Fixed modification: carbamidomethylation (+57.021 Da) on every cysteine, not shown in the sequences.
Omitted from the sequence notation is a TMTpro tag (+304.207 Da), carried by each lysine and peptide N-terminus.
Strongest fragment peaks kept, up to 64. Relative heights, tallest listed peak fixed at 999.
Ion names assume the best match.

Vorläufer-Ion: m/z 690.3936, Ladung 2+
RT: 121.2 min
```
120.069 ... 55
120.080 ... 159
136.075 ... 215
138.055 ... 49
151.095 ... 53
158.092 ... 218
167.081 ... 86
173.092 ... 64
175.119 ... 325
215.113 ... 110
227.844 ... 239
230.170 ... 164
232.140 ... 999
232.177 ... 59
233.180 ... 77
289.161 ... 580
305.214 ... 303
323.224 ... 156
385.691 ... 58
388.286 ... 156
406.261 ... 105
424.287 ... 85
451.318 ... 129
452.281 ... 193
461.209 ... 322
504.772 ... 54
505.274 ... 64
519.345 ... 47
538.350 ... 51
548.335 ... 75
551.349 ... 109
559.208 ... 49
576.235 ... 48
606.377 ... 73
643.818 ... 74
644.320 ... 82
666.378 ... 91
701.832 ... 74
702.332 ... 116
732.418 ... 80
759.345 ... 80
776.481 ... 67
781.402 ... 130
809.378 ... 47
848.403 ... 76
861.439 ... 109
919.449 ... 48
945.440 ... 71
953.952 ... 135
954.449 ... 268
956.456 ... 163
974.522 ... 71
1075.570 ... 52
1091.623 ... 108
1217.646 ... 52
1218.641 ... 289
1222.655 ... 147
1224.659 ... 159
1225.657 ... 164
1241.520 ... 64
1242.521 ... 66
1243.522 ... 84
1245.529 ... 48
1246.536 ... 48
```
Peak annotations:
175.12 y1 +R
232.14 y2 +G
289.16 y3 +G
861.44 y9
974.52 y10 +I
406.26 b1 +T
519.35 b2 +I
606.38 b3 +S
776.48 b5 +VA
1091.62 b8 +TVD
158.09 y1-NH3
215.11 y2-NH3
305.21 whole tag
First choice: TISVATVDGGR - 99%
PTMs: only the fixed ones; Calculated mass: 1378.7741 Da; Matched intensity: 36%; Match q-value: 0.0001; Protein match: Low-density lipoprotein receptor-related protein 8 (LRP8, Q14114); Position in protein: 520-530; Organism: Homo sapiens; Residues the ladder does not order: V4-A5, T6-D8

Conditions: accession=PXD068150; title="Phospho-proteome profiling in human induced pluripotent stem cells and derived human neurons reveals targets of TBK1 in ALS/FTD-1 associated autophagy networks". Sample origin: Homo sapiens. Cleavage enzyme: trypsin. The technique used to fragment the peptides was HCD.